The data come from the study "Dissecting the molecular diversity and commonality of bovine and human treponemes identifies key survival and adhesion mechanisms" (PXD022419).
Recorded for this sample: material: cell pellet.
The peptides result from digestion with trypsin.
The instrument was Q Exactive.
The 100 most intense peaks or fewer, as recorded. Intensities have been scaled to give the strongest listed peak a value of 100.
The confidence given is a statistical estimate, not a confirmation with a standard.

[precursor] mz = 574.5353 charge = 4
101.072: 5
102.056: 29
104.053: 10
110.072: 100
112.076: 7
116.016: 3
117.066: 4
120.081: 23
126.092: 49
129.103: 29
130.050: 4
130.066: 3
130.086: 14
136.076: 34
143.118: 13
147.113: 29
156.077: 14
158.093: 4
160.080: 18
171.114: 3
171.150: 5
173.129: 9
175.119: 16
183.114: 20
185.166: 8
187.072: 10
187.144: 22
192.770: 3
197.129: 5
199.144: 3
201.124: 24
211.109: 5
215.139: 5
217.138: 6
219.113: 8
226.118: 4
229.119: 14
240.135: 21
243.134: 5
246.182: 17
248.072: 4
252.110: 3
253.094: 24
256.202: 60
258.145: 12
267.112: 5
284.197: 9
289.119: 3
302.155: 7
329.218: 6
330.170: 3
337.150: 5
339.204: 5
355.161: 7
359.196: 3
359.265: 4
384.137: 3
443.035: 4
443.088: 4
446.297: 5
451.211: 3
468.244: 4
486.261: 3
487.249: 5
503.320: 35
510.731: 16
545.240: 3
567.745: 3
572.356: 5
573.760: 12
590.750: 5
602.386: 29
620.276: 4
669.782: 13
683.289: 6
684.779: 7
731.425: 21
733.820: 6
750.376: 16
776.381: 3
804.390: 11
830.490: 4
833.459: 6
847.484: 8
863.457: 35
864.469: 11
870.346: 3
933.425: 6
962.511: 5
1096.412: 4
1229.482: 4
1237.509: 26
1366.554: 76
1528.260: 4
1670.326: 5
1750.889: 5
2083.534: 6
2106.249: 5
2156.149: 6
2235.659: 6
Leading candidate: HN(+0.98)MILGHESC(+57.02)GEVVEVGSLVK (confidence 0.98)
Modifications: deamidation on N2 and carbamidomethylation on C10
Chemical formula: C97H159N27O33S2
Monoisotopic mass: 2294.1035 Da
Share of listed intensity explained: 44%
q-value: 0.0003
Observed mass: 2294.112 Da
Order taken from the database: H1-N2, I4-H7
Peak assignments: y(1) at 147.113, y(2) at 246.182, y(3) at 359.265, y(4) at 446.297, y(5) at 503.320, y(6) at 602.386, y(7) at 731.425, y(8) at 830.490, b(2) at 253.094, b(3) at 384.137, b(7) at 804.390, b(8) at 933.425, b(9) 2+ at 510.731, b(10) 2+ at 590.750, b(11) at 1237.509, b(12) at 1366.554, y(1)-H2O at 129.103, y(1)-NH3 at 130.086, y(4)-NH3 2+ at 215.139, internal GSL-H2O at 240.135, internal GSL at 258.145, internal ILG at 284.197, immonium E at 102.056, immonium M at 104.053, immonium H at 110.072